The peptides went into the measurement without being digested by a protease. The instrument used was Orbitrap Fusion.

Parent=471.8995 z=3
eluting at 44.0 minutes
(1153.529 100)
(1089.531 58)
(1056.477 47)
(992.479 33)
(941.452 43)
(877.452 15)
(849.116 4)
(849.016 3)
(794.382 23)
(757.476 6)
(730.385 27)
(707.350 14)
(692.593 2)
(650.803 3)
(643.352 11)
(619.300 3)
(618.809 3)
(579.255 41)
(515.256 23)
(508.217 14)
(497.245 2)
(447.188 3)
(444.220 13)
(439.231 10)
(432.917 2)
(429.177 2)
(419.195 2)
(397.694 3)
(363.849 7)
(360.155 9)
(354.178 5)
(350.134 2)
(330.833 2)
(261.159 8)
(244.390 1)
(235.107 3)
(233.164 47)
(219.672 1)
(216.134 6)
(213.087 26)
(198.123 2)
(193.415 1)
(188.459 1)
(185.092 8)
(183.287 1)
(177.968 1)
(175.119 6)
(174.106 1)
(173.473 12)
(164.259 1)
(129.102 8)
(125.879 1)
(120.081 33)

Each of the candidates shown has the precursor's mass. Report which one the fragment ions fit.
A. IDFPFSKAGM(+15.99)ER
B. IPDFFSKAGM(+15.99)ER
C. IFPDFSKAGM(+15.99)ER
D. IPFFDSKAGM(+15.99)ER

Candidate C.

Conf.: 99%
Fragment matches: {"Imm-F": 120.08, "y1": 175.12, "int. PD-CO": 185.09, "int. SK-H2O": 198.12, "int. PD": 213.09, "int. SK": 216.13, "a2": 233.16, "int. FS": 235.11, "b2": 261.16, "int. DFS": 350.13, "y6^2": 354.18, "int. FPD": 360.16, "y7^2": 397.69, "y4-CH4SO": 444.22, "int. PDFS": 447.19, "y4": 508.22, "y5-CH4SO": 515.26, "y5": 579.26, "y6-CH4SO": 643.35, "y11^2": 650.80, "y7-CH4SO": 730.39, "y7": 794.38, "y8-CH4SO": 877.45, "y8": 941.45, "y9-CH4SO": 992.48, "y9": 1056.48, "y10-CH4SO": 1089.53, "y10": 1153.53}